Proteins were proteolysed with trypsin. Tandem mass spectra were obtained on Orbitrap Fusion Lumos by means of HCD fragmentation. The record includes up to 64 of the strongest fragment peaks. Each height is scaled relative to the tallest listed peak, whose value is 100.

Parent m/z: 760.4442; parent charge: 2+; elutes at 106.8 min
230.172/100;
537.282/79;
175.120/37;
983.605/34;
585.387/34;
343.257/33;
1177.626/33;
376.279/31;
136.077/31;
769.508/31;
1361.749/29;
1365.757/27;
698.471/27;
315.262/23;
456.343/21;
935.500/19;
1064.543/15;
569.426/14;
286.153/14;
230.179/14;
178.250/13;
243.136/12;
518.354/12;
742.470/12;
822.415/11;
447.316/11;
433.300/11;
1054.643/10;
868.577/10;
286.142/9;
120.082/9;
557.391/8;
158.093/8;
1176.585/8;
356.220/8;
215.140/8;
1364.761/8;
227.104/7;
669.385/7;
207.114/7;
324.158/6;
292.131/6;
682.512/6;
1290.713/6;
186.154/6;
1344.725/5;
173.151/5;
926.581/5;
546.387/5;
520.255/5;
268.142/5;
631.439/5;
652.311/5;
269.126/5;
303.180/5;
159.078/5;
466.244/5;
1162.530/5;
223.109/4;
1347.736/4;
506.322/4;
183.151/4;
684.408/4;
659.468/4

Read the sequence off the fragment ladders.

The precursor appears at m/z 760.4442 with charge 2+; its neutral mass is 1518.874 Da.

y series, C-terminal residue first, counted from water plus a proton (19.018):
y1 175.120: +156.102 = R
y2 303.180: +128.060 = Q
y3 466.244: +163.064 = Y
y4 537.282: +71.038 = A
y5 652.311: +115.029 = D
y7 822.415: +170.104 = a gap that may be A + V, or G + L/I (this step gives no order)
y8 935.500: +113.085 = L/I
y9 1064.543: +129.043 = E
y10 1177.626: +113.083 = L/I
Interval from the last y ion to the full peptide (MH+): 342.26 = L/I with the terminal +229.16

b series from the N-terminal end, starting value H+ (1.007):
b1 343.257: +342.250 = L/I with the terminal +229.16
b2 456.343: +113.086 = L/I
b3 585.387: +129.044 = E
b4 698.471: +113.084 = L/I
b5 769.508: +71.037 = A
b6 868.577: +99.069 = V
b7 983.605: +115.028 = D
b8 1054.643: +71.038 = A
From the final b ion to the whole peptide (MH+ minus water): 447.23 = residues not identified by this step

The matching peptide is (tmt)-ILELAVDAYQR; 1518.861 Da is its calculated mass. The mass differences alone cannot distinguish L from I.

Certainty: secure, 99%
Ions assigned: y1 (175.12), y2 (303.18), y3 (466.24), y4 (537.28), y5 (652.31), y7 (822.42), y8 (935.50), y9 (1064.54), y10 (1177.63), b1 (343.26), b2 (456.34), b3 (585.39), b4 (698.47), b5 (769.51), b6 (868.58), b7 (983.61), b8 (1054.64), y1-NH3 (158.09), y2-NH3 (286.15), y4-NH3 (520.26), a1 (315.26), a3 (557.39), internal-LE-CO (215.14), internal-LE (243.14), internal-AVD (286.14), internal-YQ (292.13), internal-LEL (356.22), immonium Y (136.08), intact tag (230.17)